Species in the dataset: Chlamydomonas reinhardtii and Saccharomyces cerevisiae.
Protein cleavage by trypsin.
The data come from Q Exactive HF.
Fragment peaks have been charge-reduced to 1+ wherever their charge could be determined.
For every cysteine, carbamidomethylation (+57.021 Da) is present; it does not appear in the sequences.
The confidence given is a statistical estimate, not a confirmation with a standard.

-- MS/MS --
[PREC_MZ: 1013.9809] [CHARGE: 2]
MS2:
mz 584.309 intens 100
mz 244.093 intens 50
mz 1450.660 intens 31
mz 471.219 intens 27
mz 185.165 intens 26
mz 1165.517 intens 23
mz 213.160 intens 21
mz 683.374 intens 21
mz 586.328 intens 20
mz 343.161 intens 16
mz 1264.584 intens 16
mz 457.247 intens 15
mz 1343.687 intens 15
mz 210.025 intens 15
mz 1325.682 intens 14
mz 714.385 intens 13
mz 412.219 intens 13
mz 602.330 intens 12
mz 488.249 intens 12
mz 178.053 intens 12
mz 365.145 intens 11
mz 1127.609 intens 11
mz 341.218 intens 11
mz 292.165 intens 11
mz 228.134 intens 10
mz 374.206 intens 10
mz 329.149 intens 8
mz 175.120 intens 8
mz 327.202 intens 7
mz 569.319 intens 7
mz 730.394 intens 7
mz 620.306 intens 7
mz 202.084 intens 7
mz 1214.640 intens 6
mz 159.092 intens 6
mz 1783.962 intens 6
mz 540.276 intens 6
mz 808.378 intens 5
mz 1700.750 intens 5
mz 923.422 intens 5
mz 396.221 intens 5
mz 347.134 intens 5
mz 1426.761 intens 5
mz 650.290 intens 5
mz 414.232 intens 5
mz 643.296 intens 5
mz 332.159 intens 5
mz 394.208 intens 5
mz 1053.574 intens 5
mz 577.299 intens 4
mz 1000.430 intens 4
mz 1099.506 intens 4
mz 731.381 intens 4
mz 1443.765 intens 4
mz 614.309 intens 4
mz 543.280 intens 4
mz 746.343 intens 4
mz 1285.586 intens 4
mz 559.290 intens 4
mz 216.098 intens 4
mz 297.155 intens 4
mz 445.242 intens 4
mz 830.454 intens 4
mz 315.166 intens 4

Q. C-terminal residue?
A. That is phenylalanine (F).

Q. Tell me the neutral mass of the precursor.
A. 2025.947 Da = 2 × (m/z − 1.00728).

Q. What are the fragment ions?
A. 159.092 (imm(W)), 185.165 (a(2)), 213.160 (b(2)), 297.155 (internal LNS-H2O), 315.166 (internal LNS), 327.202 (b(3)), 329.149 (y(2)), 347.134 (internal NSY-H2O), 365.145 (internal NSY), 396.221 (b(4)-H2O), 414.232 (b(4)), 457.247 (y(3)), 559.290 (b(5)-H2O), 577.299 (b(5)), 620.306 (y(4)), 746.343 (b(6)-NH3), 808.378 (y(6)), 923.422 (y(7)), 1165.517 (y(9)), 1264.584 (y(10)), 1450.660 (y(11)), 1700.750 (y(13))

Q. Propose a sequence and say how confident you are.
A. VLNSYWVNQDSTYKYF
Estimated confidence: almost certain

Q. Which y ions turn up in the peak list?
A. y2, y3, y4, y6, y7, y9, y10, y11 and y13.

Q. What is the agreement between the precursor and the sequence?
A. The error is 0.0 ppm relative to the theoretical m/z of 1013.9809.

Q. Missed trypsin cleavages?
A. 1, C-terminal to K14.

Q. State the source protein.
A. Large ribosomal subunit protein eL15A (RPL15A, P05748, Saccharomyces cerevisiae), residues 115 to 130; the same sequence is also encoded elsewhere (other genes: 1).